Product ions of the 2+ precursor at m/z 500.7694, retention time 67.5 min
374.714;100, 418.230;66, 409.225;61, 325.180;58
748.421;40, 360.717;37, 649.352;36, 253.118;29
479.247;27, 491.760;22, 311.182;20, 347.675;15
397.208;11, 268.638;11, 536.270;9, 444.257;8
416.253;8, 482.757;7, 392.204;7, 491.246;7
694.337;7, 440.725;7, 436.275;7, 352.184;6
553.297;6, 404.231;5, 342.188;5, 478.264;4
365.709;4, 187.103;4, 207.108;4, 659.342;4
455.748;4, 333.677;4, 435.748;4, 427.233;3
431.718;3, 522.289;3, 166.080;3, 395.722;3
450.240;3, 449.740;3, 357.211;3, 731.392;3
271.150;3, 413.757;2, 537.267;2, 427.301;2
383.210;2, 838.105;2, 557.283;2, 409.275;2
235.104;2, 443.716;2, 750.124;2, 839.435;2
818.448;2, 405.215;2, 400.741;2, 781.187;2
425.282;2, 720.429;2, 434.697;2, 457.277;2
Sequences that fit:
1. NRAHGLVSF [firm]
Modifications: none
Formula: C44H69N15O12
Calculated mass: 999.5250 Da
Bonds covered: 7 of 8
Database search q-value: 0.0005
Protein: Serine protease 57 (PRSS57, Q6UWY2)
Protein positions: 226-234
Identified fragments:
y(2) 253.12
y(3) 352.18
y(5) 522.29
b(2) 271.15
b(3) 342.19
b(4) 479.25
b(5) 536.27
b(5)++ 268.64
b(6) 649.35
b(6)++ 325.18
b(7) 748.42
b(7)++ 374.71
b(8)++ 418.23
y(2)-H2O 235.10
b(7)-NH3 731.39
b(7)-H2O++ 365.71
b(8)-H2O++ 409.23
a(7) 720.43
precursor-H2O++ 491.76
internal GLVS 357.21

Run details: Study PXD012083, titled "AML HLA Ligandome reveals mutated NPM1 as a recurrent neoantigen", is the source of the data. Sample organism: Homo sapiens. The sample: material: peripheral blood mononuclear cells; clinical group: acute myeloid leukemia; extract: HLA-bound peptides (immunoprecipitation). The peptides under study were measured in the absence of a protease digestion step. Fragmentation was done with CID.